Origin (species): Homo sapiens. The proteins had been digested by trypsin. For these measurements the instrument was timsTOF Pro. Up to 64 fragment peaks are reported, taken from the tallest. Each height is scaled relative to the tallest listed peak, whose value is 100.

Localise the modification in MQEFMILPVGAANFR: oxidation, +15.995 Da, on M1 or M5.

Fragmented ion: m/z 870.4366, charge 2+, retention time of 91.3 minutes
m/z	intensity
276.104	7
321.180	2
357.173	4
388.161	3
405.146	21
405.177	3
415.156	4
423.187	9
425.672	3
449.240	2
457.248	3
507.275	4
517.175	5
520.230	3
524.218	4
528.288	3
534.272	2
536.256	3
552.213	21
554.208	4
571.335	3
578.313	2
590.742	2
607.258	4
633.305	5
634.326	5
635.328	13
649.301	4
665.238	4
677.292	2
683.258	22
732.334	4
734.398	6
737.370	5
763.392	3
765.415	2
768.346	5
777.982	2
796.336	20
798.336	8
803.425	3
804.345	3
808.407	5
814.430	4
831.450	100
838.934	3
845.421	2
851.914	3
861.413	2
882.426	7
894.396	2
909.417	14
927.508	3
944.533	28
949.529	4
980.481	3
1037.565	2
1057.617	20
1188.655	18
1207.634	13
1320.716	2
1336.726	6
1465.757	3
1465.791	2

The assignment to M1 agrees with b3 at 405.146, b4 at 552.213 and y11 at 1188.655, while the assignment to M5 does not. Assigned site M1: M(ox)QEFMILPVGAANFR.

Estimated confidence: 0.99
Peak assignments: 507.275 y4, 578.313 y5, 635.328 y6, 734.398 y7, 831.450 y8, 944.533 y9, 1057.617 y10, 1188.655 y11, 276.104 b2, 405.146 b3, 552.213 b4, 683.258 b5, 796.336 b6, 909.417 b7, 814.430 y8-NH3, 927.508 y9-NH3, 665.238 b5-H2O, 845.421 b7-CH4SO, 524.218 a4, 768.346 a6, 405.177 internal QEF